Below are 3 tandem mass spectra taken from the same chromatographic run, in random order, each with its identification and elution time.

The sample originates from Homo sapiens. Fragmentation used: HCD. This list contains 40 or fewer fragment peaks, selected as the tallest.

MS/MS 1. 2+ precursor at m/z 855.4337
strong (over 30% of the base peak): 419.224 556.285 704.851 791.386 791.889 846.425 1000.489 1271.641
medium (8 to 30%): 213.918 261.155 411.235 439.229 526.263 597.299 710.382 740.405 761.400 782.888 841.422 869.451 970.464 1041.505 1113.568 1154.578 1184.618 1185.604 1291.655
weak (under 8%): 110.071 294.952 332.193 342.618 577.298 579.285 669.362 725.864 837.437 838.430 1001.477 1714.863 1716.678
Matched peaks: 110.071 imm H | 261.155 y3 | 332.193 y4 | 411.235 a4 | 419.224 y5 | 439.229 b4 | 526.263 b5 | 556.285 y6 | 579.285 b6-H2O | 597.299 b6 | 669.362 y7 | 704.851 y14²⁺ | 710.382 b7 | 740.405 y8 | 761.400 y15²⁺ | 841.422 b8 | 846.425 p-H2O²⁺ | 869.451 y9 | 970.464 b9 | 1000.489 y10 | 1041.505 b10 | 1113.568 y11 | 1154.578 b11 | 1184.618 y12 | 1271.641 y13 | 1291.655 b12
Peptide call: TSLHSALMEAIHSAGGK
Probability: 99%
Runners-up: -
Recorded at 49.9 min

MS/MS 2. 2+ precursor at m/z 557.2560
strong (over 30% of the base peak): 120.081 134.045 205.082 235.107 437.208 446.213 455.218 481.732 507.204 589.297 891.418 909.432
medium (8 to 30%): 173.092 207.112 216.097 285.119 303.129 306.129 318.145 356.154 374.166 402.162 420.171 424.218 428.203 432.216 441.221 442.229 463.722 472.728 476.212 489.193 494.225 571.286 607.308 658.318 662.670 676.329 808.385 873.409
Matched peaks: 120.081 imm F | 134.045 y1 | 173.092 int(TA) | 205.082 y2 | 207.112 a2 | 216.097 int(NT) | 235.107 b2 | 285.119 int(SNT-H2O) | 303.129 int(SNT) | 306.129 y3 | 318.145 b3-H2O | 374.166 int(SNTA) | 402.162 y4-H2O | 420.171 y4 | 476.212 b5-H2O | 489.193 y5-H2O | 494.225 b5 | 507.204 y5 | 589.297 b6-H2O | 607.308 b6 | 676.329 b7-H2O | 808.385 b8 | 891.418 b9-H2O | 909.432 b9
Peptide call: FSTGTLSNTAD
Probability: 99%
Runners-up: -
Recorded at 35.6 min

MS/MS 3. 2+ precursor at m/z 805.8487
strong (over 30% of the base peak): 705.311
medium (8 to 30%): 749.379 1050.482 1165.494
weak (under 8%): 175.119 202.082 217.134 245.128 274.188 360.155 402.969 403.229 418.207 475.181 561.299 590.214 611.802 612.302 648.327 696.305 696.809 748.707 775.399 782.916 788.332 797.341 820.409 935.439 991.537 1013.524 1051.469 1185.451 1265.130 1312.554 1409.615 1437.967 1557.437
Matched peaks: 175.119 y1 | 202.082 b2 | 217.134 int(PF-CO) | 245.128 int(PF) | 274.188 y2 | 360.155 int(PFD) | 403.229 y3 | 475.181 int(PFDD) | 561.299 y5 | 648.327 y6 | 696.305 y13-H2O²⁺ | 696.809 y13-H2O²⁺ iso1 | 705.311 y13²⁺ | 749.379 y7 | 797.341 p-NH3²⁺ | 820.409 y8 | 935.439 y9 | 1165.494 y11 | 1312.554 y12 | 1409.615 y13
Peptide call: SNPFDDDATSGTEVR
Probability: 99%
Runners-up: -
Recorded at 37.0 min